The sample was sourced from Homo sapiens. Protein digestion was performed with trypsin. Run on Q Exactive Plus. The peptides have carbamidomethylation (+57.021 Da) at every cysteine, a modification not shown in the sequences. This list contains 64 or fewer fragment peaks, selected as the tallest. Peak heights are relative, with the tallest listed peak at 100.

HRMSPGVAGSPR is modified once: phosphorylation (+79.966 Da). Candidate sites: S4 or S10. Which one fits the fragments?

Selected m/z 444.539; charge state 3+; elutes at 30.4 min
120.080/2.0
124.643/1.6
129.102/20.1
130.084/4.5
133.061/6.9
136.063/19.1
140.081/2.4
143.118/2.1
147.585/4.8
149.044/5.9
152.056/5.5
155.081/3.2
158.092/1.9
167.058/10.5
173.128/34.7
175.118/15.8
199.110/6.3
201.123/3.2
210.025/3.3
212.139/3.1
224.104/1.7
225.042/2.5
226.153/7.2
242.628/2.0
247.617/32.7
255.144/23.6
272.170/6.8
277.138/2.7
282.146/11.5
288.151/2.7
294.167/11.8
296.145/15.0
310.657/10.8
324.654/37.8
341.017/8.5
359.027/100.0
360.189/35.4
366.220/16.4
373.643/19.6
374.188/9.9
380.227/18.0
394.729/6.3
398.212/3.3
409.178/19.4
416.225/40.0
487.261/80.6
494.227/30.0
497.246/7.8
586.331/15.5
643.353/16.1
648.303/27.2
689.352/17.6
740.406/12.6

The modified site is S4, giving HRMS[Phospho]PGVAGSPR. The ion evidence from b6++ at 373.643, y4 at 416.225 and y5 at 487.261 matches a modified S4 and not a modification on S10.

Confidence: 99%
Annotated peaks: y1 at 175.118; y2 at 272.170; y4 at 416.225; y5 at 487.261; y6 at 586.331; y7 at 643.353; y8 at 740.406; b2 at 294.167; b2++ at 147.585; b6++ at 373.643; y1-NH3 at 158.092; y2-NH3 at 255.144; y4-H2O at 398.212; b2-NH3 at 277.138; b4-H3PO4 at 494.227; b4-H3PO4++ at 247.617; b5-H3PO4++ at 296.145; b6-H3PO4 at 648.303; b6-H3PO4++ at 324.654; b7-H3PO4++ at 374.188; int. PG at 155.081